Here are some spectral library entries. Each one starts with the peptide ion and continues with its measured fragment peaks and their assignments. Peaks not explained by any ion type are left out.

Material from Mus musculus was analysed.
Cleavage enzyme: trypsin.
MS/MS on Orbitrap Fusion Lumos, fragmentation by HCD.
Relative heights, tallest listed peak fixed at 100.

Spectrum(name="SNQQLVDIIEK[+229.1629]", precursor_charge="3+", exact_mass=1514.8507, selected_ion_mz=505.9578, peaks=[(185.055, 4, "b(2)-17"), (201.123, 18, "int(DI-28)"), (202.082, 10, "b(2)"), (214.155, 4, "int(QL-28)"), (215.102, 7, "int(VD)"), (229.118, 5, "int(DI)"), (230.170, 33, "tag ion"), (242.150, 5, "int(QL)"), (243.109, 4, "int(NQ)"), (244.157, 7, "y(2)-18^2+"), (257.124, 16, "int(QQ)"), (312.130, 4, "b(3)-18"), (313.114, 9, "b(3)-17"), (328.187, 7, "int(LVD)"), (330.141, 18, "b(3)"), (359.249, 4, "y(1)-17"), (370.208, 6, "int(QQL)"), (371.168, 5, "int(NQQ)"), (376.276, 100, "y(1)"), (441.172, 12, "b(4)-17"), (456.245, 8, "int(QLVD)"), (458.199, 26, "b(4)"), (487.308, 35, "y(2)-18"), (543.288, 4, "a(5)"), (553.273, 7, "b(5)-18"), (554.257, 12, "b(5)-17"), (571.283, 24, "b(5)"), (618.402, 63, "y(3)"), (653.326, 6, "b(6)-17"), (670.351, 6, "b(6)"), (731.486, 8, "y(4)"), (768.353, 5, "b(7)-17"), (785.377, 6, "b(7)"), (846.513, 10, "y(5)")])
Confidence: 99%

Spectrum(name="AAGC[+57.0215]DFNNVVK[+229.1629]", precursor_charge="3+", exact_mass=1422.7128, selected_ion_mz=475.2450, peaks=[(120.081, 22, "Imm-F"), (133.043, 5, "Imm-C(cam)"), (143.081, 9, "b(2)"), (200.103, 2, "b(3)"), (218.059, 6, "int(GC[+57.0215])"), (229.093, 3, "int(NN)"), (230.170, 18, "tag ion"), (235.108, 6, "int(DF-28)"), (262.119, 3, "int(FN)"), (263.103, 3, "int(DF)"), (276.065, 7, "int(C[+57.0215]D)"), (289.096, 3, "int(AGC[+57.0215])"), (332.139, 3, "a(4)"), (333.086, 16, "int(GC[+57.0215]D)"), (359.249, 2, "y(1)-17"), (360.134, 3, "b(4)"), (376.162, 2, "int(FNN)"), (376.276, 100, "y(1)"), (377.146, 2, "int(DFN)"), (404.123, 5, "int(AGC[+57.0215]D)"), (423.133, 2, "int(C[+57.0215]DF)"), (457.150, 3, "b(5)-18"), (480.155, 2, "int(GC[+57.0215]DF)"), (491.189, 2, "int(DFNN)"), (574.412, 9, "y(3)"), (594.233, 2, "a(6)"), (622.229, 4, "b(6)"), (688.454, 3, "y(4)"), (719.245, 3, "b(7)-17"), (736.272, 5, "b(7)"), (833.288, 4, "b(8)-17"), (850.314, 4, "b(8)")])
Confidence: 99%

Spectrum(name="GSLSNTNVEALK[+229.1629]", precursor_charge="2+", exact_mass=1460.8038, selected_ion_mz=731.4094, peaks=[(173.128, 2, "int(SL-28)"), (186.124, 2, "int(NV-28)"), (198.087, 2, "int(NT-18)"), (201.123, 5, "int(SL)"), (202.082, 4, "int(SN)"), (214.119, 2, "int(NV)"), (216.098, 10, "int(NT)"), (230.170, 15, "tag ion"), (240.134, 10, "b(3)-18"), (285.120, 4, "int(SNT-18)"), (297.156, 2, "int(LSN-18)"), (300.156, 2, "int(VEA)"), (303.130, 4, "int(SNT)"), (315.166, 3, "int(LSN)"), (327.166, 3, "b(4)-18"), (343.161, 2, "int(NVE)"), (345.177, 3, "b(4)"), (376.276, 52, "y(1)"), (414.199, 2, "int(NVEA)"), (417.173, 2, "int(SNTN)"), (489.360, 41, "y(2)"), (542.257, 2, "b(6)-18"), (543.241, 2, "b(6)-17"), (560.268, 2, "b(6)"), (560.397, 61, "y(3)"), (657.285, 2, "b(7)-17"), (671.429, 17, "y(4)-18"), (689.439, 100, "y(4)"), (788.508, 38, "y(5)"), (885.524, 6, "y(6)-17"), (902.550, 31, "y(6)"), (985.587, 2, "y(7)-18"), (986.572, 2, "y(7)-17"), (1003.598, 17, "y(7)"), (1100.614, 3, "y(8)-17"), (1117.641, 7, "y(8)"), (1187.647, 3, "y(9)-17"), (1204.673, 5, "y(9)")])
Confidence: 99%